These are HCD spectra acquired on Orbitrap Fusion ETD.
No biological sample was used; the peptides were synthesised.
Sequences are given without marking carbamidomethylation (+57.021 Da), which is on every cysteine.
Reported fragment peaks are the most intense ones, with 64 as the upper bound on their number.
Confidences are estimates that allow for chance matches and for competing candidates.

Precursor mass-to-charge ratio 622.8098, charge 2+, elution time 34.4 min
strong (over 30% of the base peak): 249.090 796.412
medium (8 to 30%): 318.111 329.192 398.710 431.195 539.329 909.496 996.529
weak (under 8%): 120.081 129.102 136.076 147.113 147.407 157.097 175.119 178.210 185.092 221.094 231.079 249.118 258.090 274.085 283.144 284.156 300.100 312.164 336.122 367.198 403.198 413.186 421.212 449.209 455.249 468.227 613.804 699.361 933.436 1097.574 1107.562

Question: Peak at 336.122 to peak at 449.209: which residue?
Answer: They sit 113.087 apart, and that matches leucine or isoleucine (L/I) (residue mass 113.084).

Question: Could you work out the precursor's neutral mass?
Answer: Subtract 1.00728 from the m/z and multiply the result by 2: 1243.605 Da.

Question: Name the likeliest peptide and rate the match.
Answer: M[Oxidation]TSLPCPLPGR
Confidence in the match: very strong, 99%
Other contenders: none close

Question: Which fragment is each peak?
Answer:
y(7): 796.412
b(2): 249.090
y(9): 996.529
y(5): 539.329
y(3): 329.192
b(3)-H2O: 318.111
b(4)-H2O: 431.195
y(8): 909.496
y(7)++: 398.710
b(3): 336.122
internal PC: 258.090
a(2): 221.094
y(6): 699.361
precursor-H2O++: 613.804
internal LPCP: 468.227
y(1): 175.119
a(4): 421.212
y(10): 1097.574
b(4): 449.209
b(2)-H2O: 231.079
b(2)-CH4SO: 185.092
y(8)++: 455.249
y(3)-NH3: 312.164

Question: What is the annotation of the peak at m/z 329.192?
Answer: At m/z 329.192: y(3), corresponding to the last 3 residues (PGR), charge 1+.

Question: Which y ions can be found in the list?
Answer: y1, y3, y5, y6, y7, y8, y9 and y10.

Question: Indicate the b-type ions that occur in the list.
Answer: b2, b3 and b4.